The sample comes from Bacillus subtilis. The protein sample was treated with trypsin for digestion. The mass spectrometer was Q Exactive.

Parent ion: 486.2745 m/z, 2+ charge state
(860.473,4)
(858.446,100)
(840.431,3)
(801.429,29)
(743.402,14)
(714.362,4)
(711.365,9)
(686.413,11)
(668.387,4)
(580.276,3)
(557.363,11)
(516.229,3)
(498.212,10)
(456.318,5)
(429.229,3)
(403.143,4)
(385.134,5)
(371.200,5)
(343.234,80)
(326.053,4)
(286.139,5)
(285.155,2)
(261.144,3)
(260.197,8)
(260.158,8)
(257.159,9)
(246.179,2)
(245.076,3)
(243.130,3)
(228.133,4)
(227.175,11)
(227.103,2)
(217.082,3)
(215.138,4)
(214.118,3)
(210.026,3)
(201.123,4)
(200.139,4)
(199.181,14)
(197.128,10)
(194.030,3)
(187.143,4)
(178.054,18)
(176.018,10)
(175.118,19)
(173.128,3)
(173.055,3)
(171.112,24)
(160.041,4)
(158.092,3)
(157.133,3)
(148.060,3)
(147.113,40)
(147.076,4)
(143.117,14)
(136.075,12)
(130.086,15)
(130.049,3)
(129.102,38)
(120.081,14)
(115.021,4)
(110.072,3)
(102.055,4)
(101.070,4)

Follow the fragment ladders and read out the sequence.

Precursor m/z 486.2745, charge 2+, neutral mass 970.534 Da.

y ions read from the C-terminal end; the starting point is water plus a proton (19.018):
y1 147.113: +128.095 = K
y2 246.179: +99.066 = V
y3 343.234: +97.055 = P
y4 456.318: +113.084 = L/I
y5 557.363: +101.045 = T
y6 686.413: +129.050 = E
y7 801.429: +115.016 = D
y8 858.446: +57.017 = G
End of the y ladder to MH+: 113.10 = L/I

Stepping through the b ions from the N-terminus, beginning from a proton (1.007):
b2 171.112: +170.105 = a gap that may be A + V, or G + L/I (this step gives no order)
b3 286.139: +115.027 = D
b5 516.229: +230.090 = a gap that may be E + T, or M + V (this step gives no order)

matched_peptide = IGDETLPVK; calculated_mass = 970.534 Da. The mass differences alone cannot distinguish L from I.

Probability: 0.99
Fragment matches:
147.113: y(1)
246.179: y(2)
343.234: y(3)
456.318: y(4)
557.363: y(5)
686.413: y(6)
801.429: y(7)
858.446: y(8)
171.112: b(2)
286.139: b(3)
516.229: b(5)
129.102: y(1)-H2O
130.086: y(1)-NH3
498.212: b(5)-H2O
143.117: a(2)
173.055: GD internal
187.143: TL-CO internal
197.128: PV internal
215.138: TL internal
217.082: DE-CO internal
245.076: DE internal
403.143: GDET internal
102.055: imm. E